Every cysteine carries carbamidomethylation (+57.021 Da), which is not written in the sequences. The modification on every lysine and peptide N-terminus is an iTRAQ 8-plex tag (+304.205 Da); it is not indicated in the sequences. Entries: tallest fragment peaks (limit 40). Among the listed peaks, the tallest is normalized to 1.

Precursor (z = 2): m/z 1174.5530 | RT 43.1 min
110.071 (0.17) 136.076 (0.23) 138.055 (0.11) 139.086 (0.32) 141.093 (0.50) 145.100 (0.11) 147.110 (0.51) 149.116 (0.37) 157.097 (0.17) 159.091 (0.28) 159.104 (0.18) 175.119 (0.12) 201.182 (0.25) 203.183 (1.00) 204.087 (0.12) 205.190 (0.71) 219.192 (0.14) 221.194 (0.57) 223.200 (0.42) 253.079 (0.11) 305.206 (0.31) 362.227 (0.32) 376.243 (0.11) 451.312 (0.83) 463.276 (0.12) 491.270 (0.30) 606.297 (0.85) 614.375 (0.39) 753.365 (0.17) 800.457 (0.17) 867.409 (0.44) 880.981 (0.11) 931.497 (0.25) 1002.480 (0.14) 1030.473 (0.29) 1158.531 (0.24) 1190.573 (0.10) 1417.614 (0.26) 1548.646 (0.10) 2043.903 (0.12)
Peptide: GEDFNYQSGDMWYK (0.99)
Modifications: only the fixed ones | Formula: C92[13C]14H150N24[15N]2O32S | Precursor mass error: -5.4 ppm | Bond coverage: 11 of 13 | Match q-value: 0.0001 | Protein: Alpha-mannosidase (C7M84_021358, A0A3R7QZR3) | Residues: 320-333 | Neutral mass: 2347.091 Da
Assigned peaks:
Imm-Y: 136.076
Imm-W: 159.091
b1: 362.227
y1: 451.312
a2: 463.276
b2: 491.270
b3: 606.297
y2: 614.375
b4: 753.365
y3: 800.457
b5: 867.409
y4: 931.497
a6: 1002.480
b6: 1030.473
b7: 1158.531
y7: 1190.573
b10: 1417.614
b11: 1548.646

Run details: Origin (species): Penaeus vannamei. Conditions of this sample: material: hepatopancreas; treatment: white spot syndrome virus infection; time: 12 h post infection. The proteins underwent trypsin digestion. For these measurements the instrument was Q Exactive HF.